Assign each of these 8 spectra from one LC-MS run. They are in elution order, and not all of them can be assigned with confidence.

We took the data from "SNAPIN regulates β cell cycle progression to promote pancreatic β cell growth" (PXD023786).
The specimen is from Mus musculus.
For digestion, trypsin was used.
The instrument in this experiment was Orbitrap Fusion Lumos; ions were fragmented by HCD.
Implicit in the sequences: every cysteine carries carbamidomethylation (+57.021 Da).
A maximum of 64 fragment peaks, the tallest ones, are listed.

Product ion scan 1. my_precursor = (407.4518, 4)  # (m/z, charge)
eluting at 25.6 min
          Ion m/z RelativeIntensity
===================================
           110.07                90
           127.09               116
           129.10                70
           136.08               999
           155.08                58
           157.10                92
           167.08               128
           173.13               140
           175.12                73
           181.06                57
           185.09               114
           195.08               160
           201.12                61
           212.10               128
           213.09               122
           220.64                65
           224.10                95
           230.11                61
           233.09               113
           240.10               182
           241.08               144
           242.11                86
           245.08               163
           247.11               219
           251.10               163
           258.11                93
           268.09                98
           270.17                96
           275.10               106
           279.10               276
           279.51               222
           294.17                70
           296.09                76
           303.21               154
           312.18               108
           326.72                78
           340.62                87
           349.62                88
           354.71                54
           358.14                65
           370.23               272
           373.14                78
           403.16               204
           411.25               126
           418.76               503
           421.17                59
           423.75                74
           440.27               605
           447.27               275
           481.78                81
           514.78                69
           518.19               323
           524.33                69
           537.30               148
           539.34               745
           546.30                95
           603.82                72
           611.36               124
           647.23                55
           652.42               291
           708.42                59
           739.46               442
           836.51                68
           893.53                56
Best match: QEYDES[Dehydrated]GPSIVHRK
Match confidence: 85%
Other candidates: other (15%)
Formula: C70H107N21O24; Theoretical neutral mass: 1625.7798 Da; Intensity explained: 79%; Residues the ladder does not order: Q1-E2, R13-K14
Peaks accounted for:
m/z 110.07: imm(H)
m/z 127.09: internal-GP-CO
m/z 129.10: y1-H2O
m/z 136.08: imm(Y)
m/z 155.08: internal-GP
m/z 157.10: internal-PS-CO
m/z 167.08: internal-PS-H2O
m/z 173.13: internal-SI-CO
m/z 185.09: internal-PS
m/z 201.12: internal-SI
m/z 220.64: y3^2
m/z 224.10: internal-S[Dehydrated]GP
m/z 230.11: a2
m/z 240.10: b2-H2O
m/z 241.08: b2-NH3
m/z 242.11: internal-GPS
m/z 245.08: internal-DE
m/z 251.10: internal-YD-CO
m/z 258.11: b2
m/z 270.17: y4^2
m/z 279.10: internal-YD
m/z 279.51: y7^3
m/z 294.17: internal-HR
m/z 303.21: y2
m/z 326.72: y5^2
m/z 370.23: y6^2
m/z 403.16: b3-H2O
m/z 418.76: y7^2
m/z 421.17: b3
m/z 440.27: y3
m/z 447.27: y8^2
m/z 481.78: y9^2
m/z 518.19: b4-H2O
m/z 537.30: y10-H2O^2
m/z 539.34: y4
m/z 546.30: y10^2
m/z 603.82: y11^2
m/z 647.23: b5-H2O
m/z 652.42: y5
m/z 739.46: y6
m/z 836.51: y7
m/z 893.53: y8

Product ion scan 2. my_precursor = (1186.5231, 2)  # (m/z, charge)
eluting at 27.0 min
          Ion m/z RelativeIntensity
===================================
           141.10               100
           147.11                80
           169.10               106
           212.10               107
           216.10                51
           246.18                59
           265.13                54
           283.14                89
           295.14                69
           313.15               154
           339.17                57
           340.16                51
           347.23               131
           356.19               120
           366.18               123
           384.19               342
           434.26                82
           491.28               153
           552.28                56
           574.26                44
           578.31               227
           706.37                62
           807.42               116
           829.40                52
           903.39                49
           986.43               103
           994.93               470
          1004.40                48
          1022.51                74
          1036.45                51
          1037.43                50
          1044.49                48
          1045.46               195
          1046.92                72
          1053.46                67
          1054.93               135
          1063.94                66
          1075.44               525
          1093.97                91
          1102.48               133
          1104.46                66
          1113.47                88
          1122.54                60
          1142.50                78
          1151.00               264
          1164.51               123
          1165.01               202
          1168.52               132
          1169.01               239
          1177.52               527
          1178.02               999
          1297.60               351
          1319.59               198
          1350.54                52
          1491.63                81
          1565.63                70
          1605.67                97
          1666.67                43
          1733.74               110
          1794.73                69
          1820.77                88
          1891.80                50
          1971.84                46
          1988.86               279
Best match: APNTPASGANGDGSMSQTQSGSTVK, carrying a sodium ion in place of a proton (+21.982 Da) at an undetermined site
Match confidence: 90%
Source protein: Protease 1 (P15636); Protein positions: 287-311
Peaks accounted for:
m/z 141.10: a2
m/z 147.11: y1
m/z 169.10: b2
m/z 212.10: internal-PN
m/z 216.10: internal-NT
m/z 246.18: y2
m/z 265.13: b3-H2O
m/z 283.14: b3
m/z 295.14: internal-PNT-H2O
m/z 313.15: internal-PNT
m/z 347.23: y3
m/z 356.19: a4
m/z 366.18: b4-H2O
m/z 384.19: b4
m/z 434.26: y4
m/z 491.28: y5
m/z 552.28: b6
m/z 578.31: y6
m/z 706.37: y7
m/z 807.42: y8
m/z 986.43: y21-NH3^2
m/z 994.93: y21^2
m/z 1022.51: y10
m/z 1036.45: y22-H2O^2
m/z 1045.46: y22^2
m/z 1075.44: b12
m/z 1093.97: y23-NH3^2
m/z 1102.48: y23^2
m/z 1142.50: y24-NH3^2
m/z 1151.00: y24^2
m/z 1177.52: p-H2O^2
m/z 1178.02: p-NH3^2
m/z 1297.60: y13
m/z 1350.54: b15
m/z 1491.63: y15
m/z 1565.63: b17
m/z 1605.67: y16
m/z 1666.67: b18
m/z 1733.74: y18
m/z 1794.73: b19
m/z 1820.77: y19
m/z 1891.80: y20
m/z 1971.84: y21-NH3
m/z 1988.86: y21

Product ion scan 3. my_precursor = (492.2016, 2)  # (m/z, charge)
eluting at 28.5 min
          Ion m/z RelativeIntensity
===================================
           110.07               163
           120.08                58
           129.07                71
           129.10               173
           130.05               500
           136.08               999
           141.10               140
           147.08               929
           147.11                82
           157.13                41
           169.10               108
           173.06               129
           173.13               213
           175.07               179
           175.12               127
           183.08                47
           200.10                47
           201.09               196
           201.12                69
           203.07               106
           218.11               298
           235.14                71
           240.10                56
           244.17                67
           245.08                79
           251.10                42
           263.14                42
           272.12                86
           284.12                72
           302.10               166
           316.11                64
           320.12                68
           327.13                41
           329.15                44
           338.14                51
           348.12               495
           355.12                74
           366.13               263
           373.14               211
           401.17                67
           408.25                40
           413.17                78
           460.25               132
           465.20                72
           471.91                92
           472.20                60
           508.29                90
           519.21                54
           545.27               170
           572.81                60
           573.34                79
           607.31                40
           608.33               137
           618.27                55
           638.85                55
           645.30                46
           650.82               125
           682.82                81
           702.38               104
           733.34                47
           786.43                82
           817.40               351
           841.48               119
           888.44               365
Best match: DSYVGDEAQ
Match confidence: 98%
Formula: C40H58N10O19; Theoretical neutral mass: 982.3880 Da; Intensity explained: 57%; Peptide ends: one end was not made by the enzyme; Residues the ladder does not order: D1-S2, G5-E7
Peaks accounted for:
m/z 129.07: y1-H2O
m/z 130.05: y1-NH3
m/z 136.08: imm(Y)
m/z 147.08: y1
m/z 173.06: internal-GD
m/z 175.07: a2
m/z 200.10: y2-H2O
m/z 201.09: y2-NH3
m/z 203.07: b2
m/z 218.11: y2
m/z 235.14: internal-YV-CO
m/z 245.08: internal-DE
m/z 251.10: internal-SY
m/z 263.14: internal-YV
m/z 272.12: internal-VGD
m/z 302.10: internal-GDE
m/z 316.11: internal-DEA
m/z 329.15: y3-H2O
m/z 338.14: a3
m/z 348.12: b3-H2O
m/z 366.13: b3
m/z 373.14: internal-GDEA
m/z 401.17: internal-VGDE
m/z 465.20: b4
m/z 519.21: y5
m/z 618.27: y6

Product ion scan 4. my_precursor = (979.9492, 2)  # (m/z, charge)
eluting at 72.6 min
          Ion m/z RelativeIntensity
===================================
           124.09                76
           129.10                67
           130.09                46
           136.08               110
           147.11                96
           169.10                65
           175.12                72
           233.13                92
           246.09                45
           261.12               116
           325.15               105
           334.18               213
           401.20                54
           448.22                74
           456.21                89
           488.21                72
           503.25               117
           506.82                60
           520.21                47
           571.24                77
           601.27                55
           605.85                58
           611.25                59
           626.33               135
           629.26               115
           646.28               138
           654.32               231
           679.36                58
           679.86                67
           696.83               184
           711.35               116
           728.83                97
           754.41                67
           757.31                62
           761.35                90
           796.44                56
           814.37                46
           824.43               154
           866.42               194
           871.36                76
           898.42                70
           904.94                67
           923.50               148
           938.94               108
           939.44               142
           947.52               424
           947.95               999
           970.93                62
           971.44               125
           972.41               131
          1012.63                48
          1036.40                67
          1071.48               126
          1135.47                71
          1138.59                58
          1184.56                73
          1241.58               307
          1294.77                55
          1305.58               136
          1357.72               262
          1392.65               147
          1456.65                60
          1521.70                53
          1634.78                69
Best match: YPIEHGIITNWDD[Dehydrated]M[Oxidation]EK
Match confidence: 20%
Other candidates: YPIEHGIITNWDDM[Oxidation]E[Dehydrated]K (10%); YPIEHGIITNWD[Dehydrated]DM[Oxidation]EK (10%); other (60%)
Localization is not certain.
Peaks accounted for under the best match:
m/z 129.10: y1-H2O
m/z 130.09: y1-NH3
m/z 136.08: imm(Y)
m/z 147.11: y1
m/z 233.13: a2
m/z 261.12: b2
m/z 456.21: y4-CH4SO
m/z 503.25: b4
m/z 520.21: y4
m/z 571.24: y5-CH4SO
m/z 654.32: b11-NH3^2
m/z 696.83: y12-CH4SO^2
m/z 711.35: b12-H2O^2
m/z 728.83: y12^2
m/z 757.31: y6-CH4SO
m/z 866.42: y15-CH4SO^2
m/z 871.36: y7-CH4SO
m/z 898.42: y15^2
m/z 923.50: b8
m/z 947.95: p-CH4SO^2
m/z 971.44: p-NH3^2
m/z 972.41: y8-CH4SO
m/z 1036.40: y8
m/z 1138.59: b10
m/z 1392.65: y12-CH4SO
m/z 1456.65: y12
m/z 1521.70: y13-CH4SO
m/z 1634.78: y14-CH4SO

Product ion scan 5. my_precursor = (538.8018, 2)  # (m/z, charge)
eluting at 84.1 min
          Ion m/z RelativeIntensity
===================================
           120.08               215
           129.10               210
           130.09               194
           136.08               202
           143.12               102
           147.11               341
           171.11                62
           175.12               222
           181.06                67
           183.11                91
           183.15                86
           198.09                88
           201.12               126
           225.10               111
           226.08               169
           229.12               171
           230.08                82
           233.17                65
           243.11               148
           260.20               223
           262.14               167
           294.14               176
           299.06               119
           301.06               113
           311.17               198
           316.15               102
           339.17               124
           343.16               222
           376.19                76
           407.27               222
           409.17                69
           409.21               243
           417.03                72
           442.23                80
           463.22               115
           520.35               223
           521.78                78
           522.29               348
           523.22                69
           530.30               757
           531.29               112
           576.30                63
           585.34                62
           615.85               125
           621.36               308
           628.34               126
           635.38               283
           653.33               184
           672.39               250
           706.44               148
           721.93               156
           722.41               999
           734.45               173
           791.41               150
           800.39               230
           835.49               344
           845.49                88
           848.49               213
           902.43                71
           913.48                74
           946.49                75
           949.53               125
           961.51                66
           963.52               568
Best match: LN[Deamidated]NLVLFDK
Match confidence: 99%
Formula: C50H81N11O15; Theoretical neutral mass: 1075.5914 Da; Intensity explained: 32%; Source protein: Small ribosomal subunit protein eS25 (Rps25, P62852); Protein positions: 44-52; Residues the ladder does not order: none
Peaks accounted for:
m/z 120.08: imm(F)
m/z 129.10: y1-H2O
m/z 130.09: y1-NH3
m/z 147.11: y1
m/z 201.12: a2
m/z 229.12: b2
m/z 262.14: y2
m/z 343.16: b3
m/z 376.19: internal-LFD
m/z 409.21: y3
m/z 442.23: internal-N[Deamidated]NLV
m/z 522.29: y4
m/z 621.36: y5
m/z 734.45: y6
m/z 848.49: y7
m/z 946.49: y8-NH3
m/z 963.52: y8

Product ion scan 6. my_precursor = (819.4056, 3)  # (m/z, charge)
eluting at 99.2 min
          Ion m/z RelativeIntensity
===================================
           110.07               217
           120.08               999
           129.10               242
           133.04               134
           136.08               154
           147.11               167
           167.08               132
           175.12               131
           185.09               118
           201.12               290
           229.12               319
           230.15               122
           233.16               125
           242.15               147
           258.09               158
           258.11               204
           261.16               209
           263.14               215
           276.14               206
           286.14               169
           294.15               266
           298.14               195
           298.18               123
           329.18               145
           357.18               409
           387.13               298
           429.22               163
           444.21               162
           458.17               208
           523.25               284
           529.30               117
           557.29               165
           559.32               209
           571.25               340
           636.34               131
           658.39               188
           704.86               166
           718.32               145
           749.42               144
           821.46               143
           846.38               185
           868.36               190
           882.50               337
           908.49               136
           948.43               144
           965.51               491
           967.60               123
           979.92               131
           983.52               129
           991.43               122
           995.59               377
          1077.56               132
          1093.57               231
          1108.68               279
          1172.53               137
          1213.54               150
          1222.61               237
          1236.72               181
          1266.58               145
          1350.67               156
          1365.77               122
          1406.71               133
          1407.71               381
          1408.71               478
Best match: IDQLE[Methyl]CDHQLIQEALIFDNK
Match confidence: 25%
Other candidates: IDQLECD[Methyl]HQLIQEALIFDNK (10%); other (65%)
Localization is not certain.
Peaks accounted for under the best match:
m/z 110.07: imm(H)
m/z 120.08: imm(F)
m/z 129.10: y1-H2O
m/z 133.04: imm(C(cam))
m/z 147.11: y1
m/z 201.12: a2
m/z 229.12: b2
m/z 261.16: y2
m/z 329.18: a3
m/z 357.18: b3
m/z 523.25: y4
m/z 636.34: y5
m/z 749.42: y6
m/z 1077.56: y9
m/z 1266.58: b10

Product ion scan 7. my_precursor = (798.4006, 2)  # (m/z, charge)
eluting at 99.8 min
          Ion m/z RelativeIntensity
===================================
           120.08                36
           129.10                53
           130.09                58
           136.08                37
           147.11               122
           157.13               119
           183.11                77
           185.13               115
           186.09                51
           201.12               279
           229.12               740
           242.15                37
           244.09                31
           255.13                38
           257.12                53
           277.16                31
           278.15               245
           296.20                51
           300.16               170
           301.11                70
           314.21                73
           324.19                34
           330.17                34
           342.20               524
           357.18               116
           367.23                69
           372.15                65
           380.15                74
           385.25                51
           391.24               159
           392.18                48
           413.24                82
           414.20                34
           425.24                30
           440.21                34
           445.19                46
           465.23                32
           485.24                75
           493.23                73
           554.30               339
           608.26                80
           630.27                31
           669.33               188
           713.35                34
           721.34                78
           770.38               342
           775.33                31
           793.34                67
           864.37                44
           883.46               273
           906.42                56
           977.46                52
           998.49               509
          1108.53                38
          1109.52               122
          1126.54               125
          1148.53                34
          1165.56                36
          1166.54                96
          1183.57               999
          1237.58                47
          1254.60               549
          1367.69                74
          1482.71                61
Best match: LDLAGQDLTDYLMK
Match confidence: 75%
Other candidates: other (25%)
Peaks accounted for:
m/z 129.10: y1-H2O
m/z 130.09: y1-NH3
m/z 136.08: imm(Y)
m/z 147.11: y1
m/z 157.13: internal-LA-CO
m/z 185.13: internal-LA
m/z 186.09: internal-GQ
m/z 201.12: a2
m/z 229.12: b2
m/z 242.15: internal-LAG
m/z 244.09: internal-QD
m/z 257.12: internal-AGQ
m/z 277.16: internal-YL
m/z 278.15: y2
m/z 300.16: internal-DLA
m/z 301.11: internal-GQD
m/z 314.21: a3
m/z 324.19: b3-H2O
m/z 330.17: internal-DLT
m/z 342.20: b3
m/z 357.18: internal-QDL
m/z 372.15: internal-AGQD
m/z 380.15: internal-TDY
m/z 385.25: a4
m/z 391.24: y3
m/z 392.18: internal-DYL
m/z 413.24: b4
m/z 414.20: internal-GQDL
m/z 445.19: internal-DLTD
m/z 493.23: internal-LTDY
m/z 554.30: y4
m/z 669.33: y5
m/z 713.35: b7
m/z 770.38: y6
m/z 883.46: y7
m/z 998.49: y8
m/z 1108.53: y9-H2O
m/z 1109.52: y9-NH3
m/z 1126.54: y9
m/z 1165.56: y10-H2O
m/z 1166.54: y10-NH3
m/z 1183.57: y10
m/z 1237.58: y11-NH3
m/z 1254.60: y11
m/z 1367.69: y12
m/z 1482.71: y13

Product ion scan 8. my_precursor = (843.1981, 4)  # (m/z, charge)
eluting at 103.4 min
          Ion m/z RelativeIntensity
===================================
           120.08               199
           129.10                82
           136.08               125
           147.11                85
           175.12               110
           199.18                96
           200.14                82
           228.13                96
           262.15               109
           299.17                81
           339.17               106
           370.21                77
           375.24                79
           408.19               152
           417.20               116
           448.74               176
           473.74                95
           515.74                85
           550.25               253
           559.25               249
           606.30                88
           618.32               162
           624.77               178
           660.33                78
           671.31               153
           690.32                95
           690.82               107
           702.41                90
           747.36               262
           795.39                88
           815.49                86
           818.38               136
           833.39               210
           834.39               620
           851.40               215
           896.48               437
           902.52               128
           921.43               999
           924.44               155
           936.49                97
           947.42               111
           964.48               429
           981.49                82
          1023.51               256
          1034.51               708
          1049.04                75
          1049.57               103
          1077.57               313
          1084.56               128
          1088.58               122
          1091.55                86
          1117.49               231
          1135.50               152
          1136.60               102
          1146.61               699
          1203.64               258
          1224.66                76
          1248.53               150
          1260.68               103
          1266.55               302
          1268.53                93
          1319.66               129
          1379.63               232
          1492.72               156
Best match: RAASGYASSLLPSAGPRPEVEALDASLEELLAK selected as M+1
Match confidence: 90%
Formula: C147H242N40O50; Theoretical neutral mass: 3367.7623 Da; Intensity explained: 33%; Source protein: Biogenesis of lysosome-related organelles complex 1 subunit 4 (Bloc1s4, Q8VED2); Protein positions: 62-94; Residues the ladder does not order: R1-Y6, P12-E21, D24-A25, E28-A32
Peaks accounted for:
m/z 129.10: y1-H2O
m/z 136.08: imm(Y)
m/z 147.11: y1
m/z 200.14: y2-H2O
m/z 339.17: b7^2
m/z 417.20: b9-H2O^2
m/z 473.74: b10-H2O^2
m/z 606.30: b6
m/z 702.41: y6
m/z 815.49: y7
m/z 833.39: b9-H2O
m/z 834.39: b9-H2O+i
m/z 851.40: b9
m/z 902.52: y8
m/z 936.49: a10
m/z 964.48: b10
m/z 1049.04: b21^2
m/z 1077.57: b11
m/z 1084.56: b22^2
m/z 1088.58: y10
m/z 1146.61: y22^2